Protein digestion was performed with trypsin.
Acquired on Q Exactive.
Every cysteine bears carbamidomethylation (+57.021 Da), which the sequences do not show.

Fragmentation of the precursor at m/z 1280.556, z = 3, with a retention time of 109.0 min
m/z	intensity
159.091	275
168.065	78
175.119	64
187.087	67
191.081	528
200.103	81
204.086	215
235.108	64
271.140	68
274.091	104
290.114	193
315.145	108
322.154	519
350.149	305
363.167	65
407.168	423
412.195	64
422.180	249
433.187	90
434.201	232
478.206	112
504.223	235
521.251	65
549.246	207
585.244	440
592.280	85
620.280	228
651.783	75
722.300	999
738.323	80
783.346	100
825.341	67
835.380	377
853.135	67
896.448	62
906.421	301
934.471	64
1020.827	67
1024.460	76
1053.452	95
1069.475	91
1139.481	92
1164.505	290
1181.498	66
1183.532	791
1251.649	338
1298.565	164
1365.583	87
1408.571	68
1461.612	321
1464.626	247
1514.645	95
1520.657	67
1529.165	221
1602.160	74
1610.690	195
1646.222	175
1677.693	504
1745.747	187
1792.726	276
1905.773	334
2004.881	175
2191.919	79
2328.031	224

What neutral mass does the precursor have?
(m/z − 1.00728) × 3 = 3838.646 Da.

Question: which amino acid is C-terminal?
Arginine (R).

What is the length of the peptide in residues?
Peptide length = 32 residues.

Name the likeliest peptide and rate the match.
- YWGAAAYLQSGNDDHWVIDTDYDNYAIHYSCR (very high)

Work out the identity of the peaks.
Imm-W = 159.091, y1 = 175.119, internal GAA = 200.103, internal AY = 235.108, internal GAAA = 271.140, internal WGA = 315.145, a2 = 322.154, b2 = 350.149, b3 = 407.168, y3 = 422.180, b4 = 478.206, a5 = 521.251, b5 = 549.246, y4 = 585.244, y9^2 = 592.280, b6 = 620.280, y5 = 722.300, b7 = 783.346, b15^2 = 825.341, y6 = 835.380, y7 = 906.421, b18^2 = 1024.460, y8 = 1069.475, y18^2 = 1164.505, b21-17^2 = 1181.498, y9 = 1183.532, y10 = 1298.565, y23^2 = 1408.571, y11 = 1461.612, y25-17^2 = 1520.657, y25^2 = 1529.165, y26-17^2 = 1602.160, y26^2 = 1610.690, y27^2 = 1646.222, y13 = 1677.693, y30^2 = 1745.747, y14 = 1792.726, y15 = 1905.773, y16 = 2004.881, y18 = 2328.031

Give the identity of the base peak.
m/z 722.300 is assigned as y5, that is, the last 5 residues (HYSCR), charge 1+.